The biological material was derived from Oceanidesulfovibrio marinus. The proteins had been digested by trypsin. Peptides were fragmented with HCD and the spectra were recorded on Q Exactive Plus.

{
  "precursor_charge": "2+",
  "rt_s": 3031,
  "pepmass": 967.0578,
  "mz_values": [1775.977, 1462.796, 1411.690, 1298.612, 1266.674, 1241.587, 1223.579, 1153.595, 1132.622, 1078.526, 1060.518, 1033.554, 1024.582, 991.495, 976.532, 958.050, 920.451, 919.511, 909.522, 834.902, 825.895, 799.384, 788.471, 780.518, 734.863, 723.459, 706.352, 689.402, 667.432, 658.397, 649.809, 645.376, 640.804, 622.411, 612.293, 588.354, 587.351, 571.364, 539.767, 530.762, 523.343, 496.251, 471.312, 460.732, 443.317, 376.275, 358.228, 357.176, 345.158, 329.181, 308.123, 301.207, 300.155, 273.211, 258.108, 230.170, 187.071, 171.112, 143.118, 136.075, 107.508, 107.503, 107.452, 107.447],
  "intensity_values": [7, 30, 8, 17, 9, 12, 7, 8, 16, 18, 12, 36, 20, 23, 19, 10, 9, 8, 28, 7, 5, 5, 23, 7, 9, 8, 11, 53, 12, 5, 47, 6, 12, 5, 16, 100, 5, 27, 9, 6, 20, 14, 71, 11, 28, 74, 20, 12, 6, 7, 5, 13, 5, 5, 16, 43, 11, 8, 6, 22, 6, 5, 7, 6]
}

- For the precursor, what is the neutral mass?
  Subtract 1.00728 from the m/z and multiply the result by 2: 1932.101 Da.

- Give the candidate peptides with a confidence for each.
  [TMT6plex]-AGLPVLEDGETVFK[TMT6plex], almost certain, 99%

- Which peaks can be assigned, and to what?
  tag ion (230.170), a1 (273.211), b1 (301.207), b2 (358.228), y1 (376.275), a3 (443.317), b3 (471.312), y2 (523.343), y3 (622.411), b5 (667.432), y4 (723.459), b6 (780.518), y6 (909.522), parent-18^2 (958.050), b8 (1024.582), y8 (1153.595), y9 (1266.674), y11 (1462.796)

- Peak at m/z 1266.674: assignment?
  Assignment for m/z 1266.674: y9, i.e. the last 9 residues (LEDGETVFK), charge 1+.

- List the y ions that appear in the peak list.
  y1, y2, y3, y4, y6, y8, y9 and y11.